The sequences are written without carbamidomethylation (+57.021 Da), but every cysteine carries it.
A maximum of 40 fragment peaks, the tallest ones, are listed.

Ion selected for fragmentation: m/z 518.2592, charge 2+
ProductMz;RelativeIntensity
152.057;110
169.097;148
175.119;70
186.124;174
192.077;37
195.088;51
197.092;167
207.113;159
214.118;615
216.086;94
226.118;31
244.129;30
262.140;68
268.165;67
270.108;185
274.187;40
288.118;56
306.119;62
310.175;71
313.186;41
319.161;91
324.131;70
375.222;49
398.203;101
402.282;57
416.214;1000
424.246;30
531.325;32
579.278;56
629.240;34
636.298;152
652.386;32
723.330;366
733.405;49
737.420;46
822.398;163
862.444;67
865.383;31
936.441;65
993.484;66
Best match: VNVSGYPGDK [confident, 99%]
PTMs: none; Elemental formula: C45H70N12O16; Monoisotopic mass: 1034.5033 Da; Explained intensity: 68%; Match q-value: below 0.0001; Protein's organism: Ruegeria pomeroyi
Interpreted peaks: 262.140 (y2) | 319.161 (y3) | 416.214 (y4) | 579.278 (y5) | 636.298 (y6) | 723.330 (y7) | 822.398 (y8) | 936.441 (y9) | 214.118 (b2) | 313.186 (b3) | 244.129 (y2-H2O) | 398.203 (y4-H2O) | 197.092 (b2-NH3) | 186.124 (a2) | 270.108 (PGD internal)
Likely co-fragmented peptide: AYEGHMEAMEVRK (3+), giving 402.282 (y3) | 531.325 (y4) | 733.405 (y6) | 862.444 (y7) | 993.484 (y8)

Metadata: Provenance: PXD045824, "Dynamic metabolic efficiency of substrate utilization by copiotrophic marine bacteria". The study covers Alteromonas macleodii and Ruegeria pomeroyi DSS-3. Sample conditions: strain: DSS-3; material: cells; medium: glucose + acetate. Protease used: trypsin. Acquisition instrument: Orbitrap Fusion.